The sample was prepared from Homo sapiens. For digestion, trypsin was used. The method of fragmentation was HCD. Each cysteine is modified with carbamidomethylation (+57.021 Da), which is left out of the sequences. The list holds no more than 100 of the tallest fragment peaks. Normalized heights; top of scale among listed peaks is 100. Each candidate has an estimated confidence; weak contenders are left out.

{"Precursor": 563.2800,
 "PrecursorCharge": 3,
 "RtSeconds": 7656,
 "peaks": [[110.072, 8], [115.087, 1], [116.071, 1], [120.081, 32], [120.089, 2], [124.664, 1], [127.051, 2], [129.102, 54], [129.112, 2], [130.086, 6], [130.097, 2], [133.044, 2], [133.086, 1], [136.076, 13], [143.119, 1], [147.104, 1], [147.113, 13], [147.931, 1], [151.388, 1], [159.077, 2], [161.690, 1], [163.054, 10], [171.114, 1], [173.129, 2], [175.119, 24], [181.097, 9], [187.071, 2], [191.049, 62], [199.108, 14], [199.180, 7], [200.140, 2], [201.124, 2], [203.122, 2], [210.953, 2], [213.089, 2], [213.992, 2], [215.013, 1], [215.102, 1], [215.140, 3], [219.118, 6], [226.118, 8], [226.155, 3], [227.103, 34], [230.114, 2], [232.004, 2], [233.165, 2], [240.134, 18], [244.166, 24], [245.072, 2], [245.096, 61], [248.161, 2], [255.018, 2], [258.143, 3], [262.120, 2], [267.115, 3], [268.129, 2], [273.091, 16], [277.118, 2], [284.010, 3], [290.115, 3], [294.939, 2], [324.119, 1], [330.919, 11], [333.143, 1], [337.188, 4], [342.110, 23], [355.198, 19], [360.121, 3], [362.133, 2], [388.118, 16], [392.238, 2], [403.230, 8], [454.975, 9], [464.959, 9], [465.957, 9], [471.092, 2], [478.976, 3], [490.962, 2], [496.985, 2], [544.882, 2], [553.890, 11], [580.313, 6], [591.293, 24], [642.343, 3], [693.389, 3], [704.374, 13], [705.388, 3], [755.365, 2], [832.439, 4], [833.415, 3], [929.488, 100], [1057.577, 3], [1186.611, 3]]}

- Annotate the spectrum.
  a1 163.05, y1 175.12, b1 191.05, b2-CH4SO 226.12, a2 262.12, b2 290.12, int PEK-H2O 337.19, int PEK 355.20, y3 403.23, int PEKPQ 580.31, y5 591.29, y11 2+ 642.34, int PEKPQL 693.39, y6 704.37, y7 832.44, y8 929.49, y9 1057.58

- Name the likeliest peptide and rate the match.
  [+43.0058]-M[+15.9949]VDPEKPQLGMIDR (high)

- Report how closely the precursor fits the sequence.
  The theoretical value, m/z 563.2763, yields a relative error of +6.7 ppm.

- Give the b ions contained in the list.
  b1 and b2.